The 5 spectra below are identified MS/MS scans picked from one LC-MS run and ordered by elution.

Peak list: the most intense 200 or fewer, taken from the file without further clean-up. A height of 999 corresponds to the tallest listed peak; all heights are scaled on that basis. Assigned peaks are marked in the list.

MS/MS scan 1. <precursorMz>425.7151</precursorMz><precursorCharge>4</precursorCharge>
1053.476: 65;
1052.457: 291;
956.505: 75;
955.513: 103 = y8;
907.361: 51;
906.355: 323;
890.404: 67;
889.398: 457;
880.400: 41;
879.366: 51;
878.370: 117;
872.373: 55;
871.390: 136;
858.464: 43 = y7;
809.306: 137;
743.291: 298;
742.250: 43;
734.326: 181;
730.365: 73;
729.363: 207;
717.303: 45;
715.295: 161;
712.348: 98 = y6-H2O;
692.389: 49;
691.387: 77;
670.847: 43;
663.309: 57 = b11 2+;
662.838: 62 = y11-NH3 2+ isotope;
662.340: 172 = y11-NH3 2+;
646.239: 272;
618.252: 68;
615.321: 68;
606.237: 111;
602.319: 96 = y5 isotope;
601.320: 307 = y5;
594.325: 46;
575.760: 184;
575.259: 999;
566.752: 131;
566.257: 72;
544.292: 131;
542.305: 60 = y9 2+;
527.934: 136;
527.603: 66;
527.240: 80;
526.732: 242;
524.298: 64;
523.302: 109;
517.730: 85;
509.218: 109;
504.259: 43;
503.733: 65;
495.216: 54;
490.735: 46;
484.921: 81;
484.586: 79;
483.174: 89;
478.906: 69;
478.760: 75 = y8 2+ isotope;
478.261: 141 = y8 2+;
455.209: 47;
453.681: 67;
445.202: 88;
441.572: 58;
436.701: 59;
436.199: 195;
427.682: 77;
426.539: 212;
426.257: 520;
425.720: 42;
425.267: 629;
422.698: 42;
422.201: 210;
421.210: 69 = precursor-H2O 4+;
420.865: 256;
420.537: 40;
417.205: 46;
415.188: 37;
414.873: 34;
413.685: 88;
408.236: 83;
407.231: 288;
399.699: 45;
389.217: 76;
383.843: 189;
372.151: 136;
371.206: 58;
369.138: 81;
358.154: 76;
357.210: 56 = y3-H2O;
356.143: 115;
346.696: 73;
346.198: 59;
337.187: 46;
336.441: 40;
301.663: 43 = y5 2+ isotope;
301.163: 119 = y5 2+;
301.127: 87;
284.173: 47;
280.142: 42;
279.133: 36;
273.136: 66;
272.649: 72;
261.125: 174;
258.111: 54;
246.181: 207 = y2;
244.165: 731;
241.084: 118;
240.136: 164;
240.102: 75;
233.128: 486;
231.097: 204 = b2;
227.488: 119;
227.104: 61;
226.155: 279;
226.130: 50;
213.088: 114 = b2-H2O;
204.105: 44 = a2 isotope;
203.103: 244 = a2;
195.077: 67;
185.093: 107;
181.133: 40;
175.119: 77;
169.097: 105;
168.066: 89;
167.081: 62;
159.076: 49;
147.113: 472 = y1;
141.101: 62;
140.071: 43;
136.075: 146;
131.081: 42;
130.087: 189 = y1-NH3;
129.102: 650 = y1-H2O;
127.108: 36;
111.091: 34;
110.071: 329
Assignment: TEEQEKPKEPEEVK, confident, 99%
Neutral mass: 1698.831 Da

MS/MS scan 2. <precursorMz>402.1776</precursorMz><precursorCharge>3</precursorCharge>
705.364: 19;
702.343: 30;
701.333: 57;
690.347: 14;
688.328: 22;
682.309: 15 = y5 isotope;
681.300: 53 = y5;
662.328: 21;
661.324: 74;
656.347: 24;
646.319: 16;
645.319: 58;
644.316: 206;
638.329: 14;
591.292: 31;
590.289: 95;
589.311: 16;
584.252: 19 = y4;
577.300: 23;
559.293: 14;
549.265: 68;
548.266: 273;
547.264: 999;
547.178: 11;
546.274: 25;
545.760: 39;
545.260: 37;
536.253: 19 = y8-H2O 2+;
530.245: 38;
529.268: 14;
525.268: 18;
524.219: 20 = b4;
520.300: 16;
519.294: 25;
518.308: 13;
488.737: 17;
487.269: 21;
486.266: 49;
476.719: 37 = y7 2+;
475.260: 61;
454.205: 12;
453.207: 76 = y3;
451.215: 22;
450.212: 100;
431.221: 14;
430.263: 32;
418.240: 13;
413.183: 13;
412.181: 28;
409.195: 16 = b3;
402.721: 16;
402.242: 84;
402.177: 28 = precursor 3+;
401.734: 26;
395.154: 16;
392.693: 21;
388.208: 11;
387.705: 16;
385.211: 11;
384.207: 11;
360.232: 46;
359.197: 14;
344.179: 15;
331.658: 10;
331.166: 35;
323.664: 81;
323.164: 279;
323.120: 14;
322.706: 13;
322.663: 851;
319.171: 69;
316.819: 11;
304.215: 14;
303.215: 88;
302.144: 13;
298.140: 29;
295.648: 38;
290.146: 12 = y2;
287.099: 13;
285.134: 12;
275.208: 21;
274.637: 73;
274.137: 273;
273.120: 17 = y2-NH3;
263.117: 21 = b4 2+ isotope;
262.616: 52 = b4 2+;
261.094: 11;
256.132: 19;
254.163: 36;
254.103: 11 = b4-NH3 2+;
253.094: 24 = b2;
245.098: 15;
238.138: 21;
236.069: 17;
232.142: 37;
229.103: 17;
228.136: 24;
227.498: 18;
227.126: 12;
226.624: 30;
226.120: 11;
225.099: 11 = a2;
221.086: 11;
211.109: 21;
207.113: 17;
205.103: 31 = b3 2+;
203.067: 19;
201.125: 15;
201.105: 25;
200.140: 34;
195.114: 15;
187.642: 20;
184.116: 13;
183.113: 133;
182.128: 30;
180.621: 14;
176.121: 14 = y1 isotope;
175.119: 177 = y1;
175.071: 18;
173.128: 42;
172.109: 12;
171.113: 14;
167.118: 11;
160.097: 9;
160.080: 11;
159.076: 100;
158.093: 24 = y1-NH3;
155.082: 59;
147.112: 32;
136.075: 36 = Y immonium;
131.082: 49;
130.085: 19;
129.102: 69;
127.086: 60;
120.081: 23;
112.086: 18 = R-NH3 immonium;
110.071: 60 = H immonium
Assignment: DHRDPMYDR, fairly confident, 90%
Neutral mass: 1203.511 Da

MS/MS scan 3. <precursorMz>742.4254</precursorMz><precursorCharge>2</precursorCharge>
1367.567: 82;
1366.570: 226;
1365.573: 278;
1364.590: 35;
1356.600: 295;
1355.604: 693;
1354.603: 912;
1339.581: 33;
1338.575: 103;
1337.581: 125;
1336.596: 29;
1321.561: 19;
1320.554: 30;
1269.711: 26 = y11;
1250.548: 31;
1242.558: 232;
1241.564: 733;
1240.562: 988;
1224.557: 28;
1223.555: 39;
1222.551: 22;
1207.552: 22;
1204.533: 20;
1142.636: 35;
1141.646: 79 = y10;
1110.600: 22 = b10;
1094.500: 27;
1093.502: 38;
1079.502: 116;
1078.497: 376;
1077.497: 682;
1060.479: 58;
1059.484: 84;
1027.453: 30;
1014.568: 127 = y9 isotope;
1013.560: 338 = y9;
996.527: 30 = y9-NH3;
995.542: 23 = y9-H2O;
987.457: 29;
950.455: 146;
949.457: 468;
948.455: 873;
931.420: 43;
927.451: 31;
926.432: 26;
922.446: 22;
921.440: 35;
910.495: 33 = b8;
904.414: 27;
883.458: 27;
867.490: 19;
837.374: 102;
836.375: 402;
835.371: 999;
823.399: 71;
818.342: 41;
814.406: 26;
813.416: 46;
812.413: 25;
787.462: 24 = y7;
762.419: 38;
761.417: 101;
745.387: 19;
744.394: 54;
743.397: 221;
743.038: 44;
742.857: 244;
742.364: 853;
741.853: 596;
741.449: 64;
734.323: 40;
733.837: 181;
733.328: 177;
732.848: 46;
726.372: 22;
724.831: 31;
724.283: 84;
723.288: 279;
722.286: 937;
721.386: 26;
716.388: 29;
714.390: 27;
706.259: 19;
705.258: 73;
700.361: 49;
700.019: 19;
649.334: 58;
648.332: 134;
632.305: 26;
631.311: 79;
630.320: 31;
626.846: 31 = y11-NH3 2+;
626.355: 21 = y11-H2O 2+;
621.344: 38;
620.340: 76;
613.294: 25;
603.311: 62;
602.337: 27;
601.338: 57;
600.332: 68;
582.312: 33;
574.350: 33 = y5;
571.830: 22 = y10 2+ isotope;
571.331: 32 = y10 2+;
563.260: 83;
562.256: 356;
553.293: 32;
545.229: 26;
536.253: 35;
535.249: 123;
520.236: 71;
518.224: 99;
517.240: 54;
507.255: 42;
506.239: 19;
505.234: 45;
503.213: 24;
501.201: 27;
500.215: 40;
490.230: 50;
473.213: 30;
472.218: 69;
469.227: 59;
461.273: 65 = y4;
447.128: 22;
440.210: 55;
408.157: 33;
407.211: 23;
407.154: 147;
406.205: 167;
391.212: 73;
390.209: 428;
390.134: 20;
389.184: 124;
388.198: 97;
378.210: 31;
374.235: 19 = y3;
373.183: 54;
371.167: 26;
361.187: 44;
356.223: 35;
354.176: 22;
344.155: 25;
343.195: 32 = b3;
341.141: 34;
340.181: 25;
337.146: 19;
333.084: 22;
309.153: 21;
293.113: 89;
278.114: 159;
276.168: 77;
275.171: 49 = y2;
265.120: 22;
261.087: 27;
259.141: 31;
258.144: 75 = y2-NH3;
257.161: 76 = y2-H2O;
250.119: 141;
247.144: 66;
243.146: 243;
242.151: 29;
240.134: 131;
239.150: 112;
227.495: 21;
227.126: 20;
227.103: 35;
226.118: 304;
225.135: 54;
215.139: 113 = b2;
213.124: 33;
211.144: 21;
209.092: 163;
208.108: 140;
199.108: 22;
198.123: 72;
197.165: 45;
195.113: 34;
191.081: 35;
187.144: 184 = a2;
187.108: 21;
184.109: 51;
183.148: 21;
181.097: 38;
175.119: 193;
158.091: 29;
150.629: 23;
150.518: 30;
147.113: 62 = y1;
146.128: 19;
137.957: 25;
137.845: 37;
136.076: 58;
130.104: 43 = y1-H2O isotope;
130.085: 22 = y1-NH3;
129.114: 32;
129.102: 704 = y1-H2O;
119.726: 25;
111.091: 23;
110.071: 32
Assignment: TLQKPENVISVQK, fairly confident, 90%
Neutral mass: 1482.836 Da
Probably co-isolated: KNYELLC(cam)GDNTR, charge 2, m/z 741.84; its peaks: y1 175.119, b2 243.146, y2 276.168, y3 390.209, b3 406.205, y4 505.234, b4 535.249, y5 562.256, b5 648.332, y6 722.286, b6 761.417, y7 835.371, y8 948.455, y9 1077.497, b9 1093.502, y10 1240.562, y11 1354.603

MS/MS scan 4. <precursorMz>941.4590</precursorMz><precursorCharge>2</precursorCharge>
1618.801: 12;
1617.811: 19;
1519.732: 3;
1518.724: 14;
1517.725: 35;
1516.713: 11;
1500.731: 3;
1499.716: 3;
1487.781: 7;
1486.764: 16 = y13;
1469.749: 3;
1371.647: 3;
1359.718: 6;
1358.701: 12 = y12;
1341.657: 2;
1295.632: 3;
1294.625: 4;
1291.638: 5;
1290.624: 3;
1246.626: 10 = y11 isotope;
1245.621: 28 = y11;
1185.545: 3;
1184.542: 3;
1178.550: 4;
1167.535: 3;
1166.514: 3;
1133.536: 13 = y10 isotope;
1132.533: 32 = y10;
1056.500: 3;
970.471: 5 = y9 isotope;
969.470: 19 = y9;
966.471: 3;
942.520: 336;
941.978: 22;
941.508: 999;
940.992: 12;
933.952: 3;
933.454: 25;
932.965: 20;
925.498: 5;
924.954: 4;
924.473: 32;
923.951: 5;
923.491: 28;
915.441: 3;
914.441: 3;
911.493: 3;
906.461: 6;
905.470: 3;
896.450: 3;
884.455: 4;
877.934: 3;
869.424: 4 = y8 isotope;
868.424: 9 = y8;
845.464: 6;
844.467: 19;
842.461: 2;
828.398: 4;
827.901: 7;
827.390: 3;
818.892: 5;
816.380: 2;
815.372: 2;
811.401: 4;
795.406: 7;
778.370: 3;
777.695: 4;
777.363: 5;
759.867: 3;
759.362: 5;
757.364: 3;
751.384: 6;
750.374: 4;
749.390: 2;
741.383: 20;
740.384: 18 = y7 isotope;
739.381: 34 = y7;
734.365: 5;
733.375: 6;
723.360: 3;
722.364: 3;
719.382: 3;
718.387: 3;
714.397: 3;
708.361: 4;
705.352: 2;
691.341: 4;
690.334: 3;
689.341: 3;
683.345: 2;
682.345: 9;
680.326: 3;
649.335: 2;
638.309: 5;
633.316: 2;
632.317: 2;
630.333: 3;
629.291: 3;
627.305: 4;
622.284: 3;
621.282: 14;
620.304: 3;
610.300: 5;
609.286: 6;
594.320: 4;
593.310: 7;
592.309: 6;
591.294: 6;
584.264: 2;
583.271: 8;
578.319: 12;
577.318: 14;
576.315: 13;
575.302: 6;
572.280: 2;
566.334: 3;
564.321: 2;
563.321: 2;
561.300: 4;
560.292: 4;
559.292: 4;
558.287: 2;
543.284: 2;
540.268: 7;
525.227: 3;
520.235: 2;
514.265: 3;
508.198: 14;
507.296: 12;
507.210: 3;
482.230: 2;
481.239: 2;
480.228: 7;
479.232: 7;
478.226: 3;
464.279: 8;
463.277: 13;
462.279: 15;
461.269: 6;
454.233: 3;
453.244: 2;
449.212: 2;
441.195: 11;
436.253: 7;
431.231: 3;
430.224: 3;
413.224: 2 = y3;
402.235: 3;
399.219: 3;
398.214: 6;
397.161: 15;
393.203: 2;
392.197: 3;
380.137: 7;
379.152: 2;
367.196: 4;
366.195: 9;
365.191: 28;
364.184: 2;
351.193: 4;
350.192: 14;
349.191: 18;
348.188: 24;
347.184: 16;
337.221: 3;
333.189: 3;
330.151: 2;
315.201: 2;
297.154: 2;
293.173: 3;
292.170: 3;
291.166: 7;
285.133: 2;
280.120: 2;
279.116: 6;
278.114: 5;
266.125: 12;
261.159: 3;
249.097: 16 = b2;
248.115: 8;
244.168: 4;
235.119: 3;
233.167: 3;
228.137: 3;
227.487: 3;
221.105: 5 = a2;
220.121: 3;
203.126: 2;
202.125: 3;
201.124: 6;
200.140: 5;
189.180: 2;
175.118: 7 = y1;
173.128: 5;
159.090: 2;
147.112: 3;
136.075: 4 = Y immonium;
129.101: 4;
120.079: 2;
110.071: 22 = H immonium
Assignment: (pyro)-QHM(ox)QLLYTEPGATHTR, fairly confident, 90%
Neutral mass: 1880.903 Da

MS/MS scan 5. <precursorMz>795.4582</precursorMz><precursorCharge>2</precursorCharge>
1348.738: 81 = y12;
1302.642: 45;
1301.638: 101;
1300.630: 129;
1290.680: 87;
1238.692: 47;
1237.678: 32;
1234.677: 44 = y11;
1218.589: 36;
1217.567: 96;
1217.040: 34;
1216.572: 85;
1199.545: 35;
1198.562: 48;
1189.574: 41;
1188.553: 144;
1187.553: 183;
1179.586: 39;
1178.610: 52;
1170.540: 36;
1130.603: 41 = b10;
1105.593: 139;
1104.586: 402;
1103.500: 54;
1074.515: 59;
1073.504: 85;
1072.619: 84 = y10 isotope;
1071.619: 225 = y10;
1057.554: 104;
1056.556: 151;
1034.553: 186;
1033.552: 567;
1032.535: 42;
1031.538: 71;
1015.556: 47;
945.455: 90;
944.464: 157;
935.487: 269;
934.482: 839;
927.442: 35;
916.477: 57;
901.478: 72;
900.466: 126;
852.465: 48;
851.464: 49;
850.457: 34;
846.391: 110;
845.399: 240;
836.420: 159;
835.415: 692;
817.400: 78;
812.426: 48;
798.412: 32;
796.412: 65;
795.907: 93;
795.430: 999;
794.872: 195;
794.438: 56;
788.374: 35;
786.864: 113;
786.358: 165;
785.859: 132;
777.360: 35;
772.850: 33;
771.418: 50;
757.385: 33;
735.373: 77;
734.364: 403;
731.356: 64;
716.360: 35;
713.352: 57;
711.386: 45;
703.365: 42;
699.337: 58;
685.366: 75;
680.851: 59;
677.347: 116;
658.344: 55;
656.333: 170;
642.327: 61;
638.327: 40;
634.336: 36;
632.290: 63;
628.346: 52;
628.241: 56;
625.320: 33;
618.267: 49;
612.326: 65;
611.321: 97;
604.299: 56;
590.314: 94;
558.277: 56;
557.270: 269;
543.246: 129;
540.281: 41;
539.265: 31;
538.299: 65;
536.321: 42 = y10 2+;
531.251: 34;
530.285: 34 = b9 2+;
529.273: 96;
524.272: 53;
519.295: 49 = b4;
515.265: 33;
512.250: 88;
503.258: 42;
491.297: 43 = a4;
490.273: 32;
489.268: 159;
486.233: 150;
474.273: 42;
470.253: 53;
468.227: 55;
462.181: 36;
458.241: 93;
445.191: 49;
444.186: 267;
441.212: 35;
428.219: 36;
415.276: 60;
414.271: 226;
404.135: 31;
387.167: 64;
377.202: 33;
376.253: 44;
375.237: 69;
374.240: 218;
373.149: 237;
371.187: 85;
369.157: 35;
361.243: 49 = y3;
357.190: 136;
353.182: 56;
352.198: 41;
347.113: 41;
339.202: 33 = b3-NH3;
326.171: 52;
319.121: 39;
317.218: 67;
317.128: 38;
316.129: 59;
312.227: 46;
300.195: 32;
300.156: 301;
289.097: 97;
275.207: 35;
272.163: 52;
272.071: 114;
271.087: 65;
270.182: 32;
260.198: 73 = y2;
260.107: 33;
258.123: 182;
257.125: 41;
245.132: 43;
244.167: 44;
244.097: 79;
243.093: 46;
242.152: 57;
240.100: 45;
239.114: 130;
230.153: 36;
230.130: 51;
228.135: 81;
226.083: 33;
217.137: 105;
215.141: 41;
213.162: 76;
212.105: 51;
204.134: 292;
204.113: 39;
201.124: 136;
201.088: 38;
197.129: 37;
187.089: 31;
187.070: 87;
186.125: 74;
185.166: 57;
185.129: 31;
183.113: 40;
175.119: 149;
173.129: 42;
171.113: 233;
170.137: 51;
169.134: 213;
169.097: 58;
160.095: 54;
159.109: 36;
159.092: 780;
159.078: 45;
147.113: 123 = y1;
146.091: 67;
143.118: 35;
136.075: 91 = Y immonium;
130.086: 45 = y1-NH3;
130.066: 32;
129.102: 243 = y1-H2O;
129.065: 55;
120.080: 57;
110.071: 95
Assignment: KINYPMLQAAVTLK, fairly confident, 90%
Neutral mass: 1588.902 Da
Probably co-isolated: QC(cam)LNEVC(cam)FYSLR, charge 2, m/z 794.87; its peaks: y1 175.119, b2 289.097, y3 375.237, y4 538.299, y5 685.366, y6 845.399, y7 944.464, y8 1073.504, y9 1187.553, y10 1300.630

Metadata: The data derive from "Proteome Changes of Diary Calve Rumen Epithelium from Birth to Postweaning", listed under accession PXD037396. The sample was prepared from Bos taurus. The sample: strain: Holstein; material: rumen epithelium. The digestion used trypsin. Data were collected with HCD fragmentation on Q Exactive HF.